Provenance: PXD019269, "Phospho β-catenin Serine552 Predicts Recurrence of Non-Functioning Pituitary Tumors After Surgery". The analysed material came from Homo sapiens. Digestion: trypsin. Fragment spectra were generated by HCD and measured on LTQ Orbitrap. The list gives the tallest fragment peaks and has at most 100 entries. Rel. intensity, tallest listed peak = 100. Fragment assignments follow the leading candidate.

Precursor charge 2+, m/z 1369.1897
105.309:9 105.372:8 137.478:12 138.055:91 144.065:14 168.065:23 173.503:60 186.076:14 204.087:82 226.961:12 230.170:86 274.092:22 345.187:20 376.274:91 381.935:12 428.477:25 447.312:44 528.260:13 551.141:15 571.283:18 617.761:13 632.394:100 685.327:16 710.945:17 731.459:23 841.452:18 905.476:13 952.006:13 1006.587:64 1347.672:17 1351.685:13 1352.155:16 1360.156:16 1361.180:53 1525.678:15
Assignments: y1 +K(+229.16) = 376.274, y2 +A = 447.312, y4 +GQ = 632.394, y5 +V = 731.459, y7 +FQ = 1006.587, b3 +TSR = 345.187, b5 +PE = 571.283, b6 +N = 685.327, y10-NH3 = 1347.672, tag ion = 230.170
Leading candidate: TSRPENAIIYNNNEDFQVGQAK(+229.16), probability 0.90
Calculated mass: 2736.3670 Da; Precursor error: -0.8 ppm; Backbone bonds with an ion: 8 of 21; From protein: Transketolase (TKT, P29401); Residues: 472-493; Taxon: Homo sapiens